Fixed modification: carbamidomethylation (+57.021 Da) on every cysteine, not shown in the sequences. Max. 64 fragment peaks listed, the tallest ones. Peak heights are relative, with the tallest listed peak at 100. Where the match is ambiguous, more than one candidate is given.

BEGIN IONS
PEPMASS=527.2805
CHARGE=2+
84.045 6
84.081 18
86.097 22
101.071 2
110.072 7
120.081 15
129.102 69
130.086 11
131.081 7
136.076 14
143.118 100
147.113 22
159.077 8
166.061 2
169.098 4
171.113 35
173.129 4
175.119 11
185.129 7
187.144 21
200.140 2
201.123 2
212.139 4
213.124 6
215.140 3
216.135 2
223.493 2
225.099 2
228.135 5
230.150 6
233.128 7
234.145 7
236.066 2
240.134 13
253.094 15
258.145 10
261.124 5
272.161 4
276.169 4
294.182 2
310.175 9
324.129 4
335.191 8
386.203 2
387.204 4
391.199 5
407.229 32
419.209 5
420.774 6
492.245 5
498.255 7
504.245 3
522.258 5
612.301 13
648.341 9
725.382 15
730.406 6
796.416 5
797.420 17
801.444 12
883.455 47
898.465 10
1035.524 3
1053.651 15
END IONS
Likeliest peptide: AVSALNYTSK
Reliability: firm
Modifications: none
Monoisotopic mass: 1052.5502 Da
Matched intensity: 64%
Bond coverage: 8 of 9
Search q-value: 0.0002
From protein: Citrate synthase (BJF96_g6289, A0A2J8DUW6)
Residues: 173-182
Taxon: Verticillium dahliae
Identified fragments: 143.118: a2 | 129.102: y1-H2O | 883.455: y8 | 171.113: b2 | 86.097: L/I immonium | 147.113: y1 | 84.081: K-NH3 immonium | 725.382: y6 | 136.076: Y immonium | 240.134: b3-H2O | 612.301: y5 | 130.086: y1-NH3 | 258.145: b3 | 335.191: y3 | 159.077: int SA | 131.081: int SA-CO | 234.145: y2 | 185.129: int AL | 498.255: y4 | 230.150: a3 | 796.416: y7 | 228.135: int LN | 492.245: int LNYT | 391.199: int LNY | 272.161: int SAL | 200.140: int LN-CO | 386.203: int SALN | 216.135: y2-H2O

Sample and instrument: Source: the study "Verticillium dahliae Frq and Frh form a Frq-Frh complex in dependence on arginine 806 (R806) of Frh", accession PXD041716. Organism of origin: Verticillium dahliae JR2. Conditions of this sample: strain: JR2; material: mycelium; medium: simulated xylem medium; time: 2 days; extract: GFP pull-down eluate. Proteins were digested with trypsin. Which instrument? Q Exactive HF. Multiply charged fragments may be listed at their singly charged m/z, since the data were charge-deconvoluted.